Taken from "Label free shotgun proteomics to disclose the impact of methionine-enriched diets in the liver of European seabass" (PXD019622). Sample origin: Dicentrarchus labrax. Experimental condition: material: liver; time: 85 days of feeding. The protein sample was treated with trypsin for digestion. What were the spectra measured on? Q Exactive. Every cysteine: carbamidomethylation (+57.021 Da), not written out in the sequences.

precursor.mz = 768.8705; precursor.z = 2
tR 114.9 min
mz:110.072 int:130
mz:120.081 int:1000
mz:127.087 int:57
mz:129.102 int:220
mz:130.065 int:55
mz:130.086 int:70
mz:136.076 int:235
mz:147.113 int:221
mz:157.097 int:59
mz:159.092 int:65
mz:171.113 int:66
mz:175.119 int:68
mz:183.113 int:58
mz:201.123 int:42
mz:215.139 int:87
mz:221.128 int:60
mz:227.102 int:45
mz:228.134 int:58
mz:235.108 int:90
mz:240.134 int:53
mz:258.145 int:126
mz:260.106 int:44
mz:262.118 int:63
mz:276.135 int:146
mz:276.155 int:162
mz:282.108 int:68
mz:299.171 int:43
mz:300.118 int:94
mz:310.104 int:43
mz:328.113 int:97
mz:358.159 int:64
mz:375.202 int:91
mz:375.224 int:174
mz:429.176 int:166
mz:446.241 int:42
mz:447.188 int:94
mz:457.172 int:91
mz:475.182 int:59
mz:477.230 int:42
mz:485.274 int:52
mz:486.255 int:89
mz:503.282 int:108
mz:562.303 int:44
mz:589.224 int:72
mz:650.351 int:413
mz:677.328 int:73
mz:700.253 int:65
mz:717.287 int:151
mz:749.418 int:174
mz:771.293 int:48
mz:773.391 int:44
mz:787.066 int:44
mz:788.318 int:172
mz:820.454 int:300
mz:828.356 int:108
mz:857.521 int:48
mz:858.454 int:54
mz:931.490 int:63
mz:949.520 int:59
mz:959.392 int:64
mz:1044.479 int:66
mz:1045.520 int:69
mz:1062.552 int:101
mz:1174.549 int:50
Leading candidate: (pyro)-QDTFNQAVFQVEK
ID confidence: almost certain, 99%
Elemental formula: C69H101N17O23; Calculated monoisotopic mass: 1535.7256 Da; Error: +0.5 ppm; Matched intensity: 69%; Cleavages seen: 10 of 12; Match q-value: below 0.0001; From protein: Alpha-N-acetylglucosaminidase (naglu, A0A8C4HXA3); Organism: Dicentrarchus labrax; Precursor neutral mass: 1535.726 Da; Order taken from the database: Q1-T3
Peak labels: 120.081 is immonium F, 650.351 is y5, 820.454 is y7, 147.113 is y1, 129.102 is y1-H2O, 375.224 is y3, 749.418 is y6, 788.318 is b7, 276.155 is y2, 717.287 is b6, 276.135 is FQ internal, 258.145 is y2-H2O, 503.282 is y4, 1062.552 is y9, 328.113 is b3, 300.118 is a3, 447.188 is a4, 457.172 is b4-H2O, 375.202 is VFQ internal, 486.255 is y4-NH3, 589.224 is b5, 130.086 is y1-NH3, 1045.520 is y9-NH3, 171.113 is AV internal, 700.253 is b6-NH3, 262.118 is FN internal, 931.490 is y8-NH3, 475.182 is b4, 228.134 is QV internal, 485.274 is y4-H2O, 771.293 is b7-NH3, 299.171 is QAV internal, 310.104 is b3-H2O, 446.241 is QAVF internal